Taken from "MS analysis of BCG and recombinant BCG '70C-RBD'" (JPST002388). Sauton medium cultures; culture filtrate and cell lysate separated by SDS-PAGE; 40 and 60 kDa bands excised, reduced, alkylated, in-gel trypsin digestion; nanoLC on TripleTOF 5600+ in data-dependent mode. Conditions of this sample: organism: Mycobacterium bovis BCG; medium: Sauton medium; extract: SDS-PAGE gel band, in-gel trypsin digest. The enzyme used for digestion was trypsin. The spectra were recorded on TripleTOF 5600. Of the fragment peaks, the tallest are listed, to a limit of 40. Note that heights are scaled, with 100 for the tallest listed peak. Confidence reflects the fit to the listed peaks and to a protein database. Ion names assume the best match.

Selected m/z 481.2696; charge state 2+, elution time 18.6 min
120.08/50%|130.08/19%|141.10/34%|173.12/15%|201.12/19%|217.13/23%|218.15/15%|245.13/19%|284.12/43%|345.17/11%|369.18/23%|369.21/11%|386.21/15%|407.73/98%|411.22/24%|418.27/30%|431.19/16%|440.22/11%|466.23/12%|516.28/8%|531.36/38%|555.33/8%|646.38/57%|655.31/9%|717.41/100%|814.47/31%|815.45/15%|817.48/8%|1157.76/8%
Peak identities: 218.15 y2 +AK | 418.27 y4 +SL | 531.36 y5 +I | 646.38 y6 +D | 717.41 y7 +A | 814.47 y8 +P | 407.73 y8^2+ | 245.13 b2 +FP | 431.19 b4 +AD | 201.12 y2-17 | 217.13 a2 | 284.12 internal PAD | 120.08 Imm-F
Sequence: FPADISLAK
Probability correct: 99%
Lower-ranked matches: n/a
Chemical formula: C45H72N10O13 | Theoretical neutral mass: 960.5280 Da | Matched intensity: 70% | Bonds covered: 6 of 8 | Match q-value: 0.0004 | Precursor neutral mass: 960.525 Da